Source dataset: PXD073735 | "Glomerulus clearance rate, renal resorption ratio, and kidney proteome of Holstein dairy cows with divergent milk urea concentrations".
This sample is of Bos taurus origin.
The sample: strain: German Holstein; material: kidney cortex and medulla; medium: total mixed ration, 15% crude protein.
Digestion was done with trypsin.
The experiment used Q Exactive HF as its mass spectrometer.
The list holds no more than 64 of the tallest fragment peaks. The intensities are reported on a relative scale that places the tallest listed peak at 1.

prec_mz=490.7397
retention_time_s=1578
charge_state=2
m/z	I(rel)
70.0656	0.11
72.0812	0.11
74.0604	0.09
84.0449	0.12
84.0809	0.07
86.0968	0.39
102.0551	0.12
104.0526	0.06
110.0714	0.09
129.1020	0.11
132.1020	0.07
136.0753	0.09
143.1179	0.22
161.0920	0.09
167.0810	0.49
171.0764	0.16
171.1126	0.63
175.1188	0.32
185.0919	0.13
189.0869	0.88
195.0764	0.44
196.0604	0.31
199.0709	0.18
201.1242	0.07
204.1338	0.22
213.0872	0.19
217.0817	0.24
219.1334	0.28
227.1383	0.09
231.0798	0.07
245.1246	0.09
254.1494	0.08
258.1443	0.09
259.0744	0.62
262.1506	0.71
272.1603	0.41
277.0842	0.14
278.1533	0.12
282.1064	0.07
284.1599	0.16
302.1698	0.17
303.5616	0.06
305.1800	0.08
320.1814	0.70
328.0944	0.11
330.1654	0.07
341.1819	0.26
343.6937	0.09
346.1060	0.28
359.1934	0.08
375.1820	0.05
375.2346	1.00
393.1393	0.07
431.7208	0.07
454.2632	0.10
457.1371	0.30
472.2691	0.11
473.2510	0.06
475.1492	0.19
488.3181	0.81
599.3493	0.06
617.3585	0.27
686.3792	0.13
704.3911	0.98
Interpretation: EM(+15.99)SEILSR, 99%
PTMs: oxidation on M2 | Intensity explained: 53% | Bond coverage: 6 of 7 | Source protein: Unconventional myosin-VI (MYO6, E1BPK6) | Species: Bos taurus | Measured neutral mass: 979.465 Da | Residues the ladder does not order: E1-M2
Marked peaks: imm. E-H2O at 84.04, imm. L/I at 86.10, a1 at 102.06, imm. M at 104.05, y1 at 175.12, internal SE-CO at 189.09, internal SE-H2O at 199.07, internal LS at 201.12, b2-CH4SO at 213.09, internal SE at 217.08, y2-NH3 at 245.12, b2-H2O at 259.07, y2 at 262.15, b2 at 277.08, internal SEI at 330.17, y6-H2O++ at 343.69, b3-H2O at 346.11, y3 at 375.23, b4-H2O at 475.15, y4 at 488.32, y5-H2O at 599.35, y5 at 617.36, y6-H2O at 686.38, y6 at 704.39